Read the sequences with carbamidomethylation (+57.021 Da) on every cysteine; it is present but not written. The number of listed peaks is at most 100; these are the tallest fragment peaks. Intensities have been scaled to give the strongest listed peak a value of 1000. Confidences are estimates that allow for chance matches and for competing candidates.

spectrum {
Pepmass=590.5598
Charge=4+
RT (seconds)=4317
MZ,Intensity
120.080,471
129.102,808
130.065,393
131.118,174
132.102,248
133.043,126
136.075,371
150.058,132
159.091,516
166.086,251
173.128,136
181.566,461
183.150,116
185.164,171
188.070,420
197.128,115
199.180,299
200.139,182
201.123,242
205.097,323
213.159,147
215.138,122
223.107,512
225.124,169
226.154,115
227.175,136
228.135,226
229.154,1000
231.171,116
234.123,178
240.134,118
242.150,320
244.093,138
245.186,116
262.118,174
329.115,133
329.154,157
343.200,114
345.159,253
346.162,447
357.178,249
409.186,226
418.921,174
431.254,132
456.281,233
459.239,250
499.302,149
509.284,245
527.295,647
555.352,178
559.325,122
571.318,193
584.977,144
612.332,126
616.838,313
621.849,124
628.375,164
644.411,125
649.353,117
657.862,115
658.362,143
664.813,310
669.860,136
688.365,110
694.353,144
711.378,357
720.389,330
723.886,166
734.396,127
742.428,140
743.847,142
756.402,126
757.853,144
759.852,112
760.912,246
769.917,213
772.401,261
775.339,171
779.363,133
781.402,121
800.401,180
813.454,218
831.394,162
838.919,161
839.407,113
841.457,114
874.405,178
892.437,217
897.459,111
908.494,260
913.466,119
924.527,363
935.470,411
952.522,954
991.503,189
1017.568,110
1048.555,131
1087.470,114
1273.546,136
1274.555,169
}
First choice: KDVIVQDDDVDCTLVEKRVL
Certainty: 90%
PTMs: only the fixed ones | Molecular formula: C100H171N27O36S | Mass error: +0.0 ppm | Bond coverage: 11 of 19 | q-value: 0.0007 | Species: Homo sapiens | Measured neutral mass: 2358.210 Da | Cleavage: one end was not made by the enzyme
Peak annotations:
132.10 y1
133.04 imm. C(cam)
213.16 y2-H2O
231.17 y2
343.20 b3
456.28 b4
555.35 b5
559.33 y9^2+
616.84 y10^2+
644.41 y5
657.86 y11-NH3^2+
658.36 y11-NH3^2+ isotope
723.89 y12^2+
772.40 y13-H2O^2+
781.40 y13^2+
838.92 y14^2+
913.47 b8

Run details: This sample is of Homo sapiens origin. Proteolytic enzyme: chymotrypsin. Peptides were fragmented with HCD and the spectra were recorded on Orbitrap Eclipse.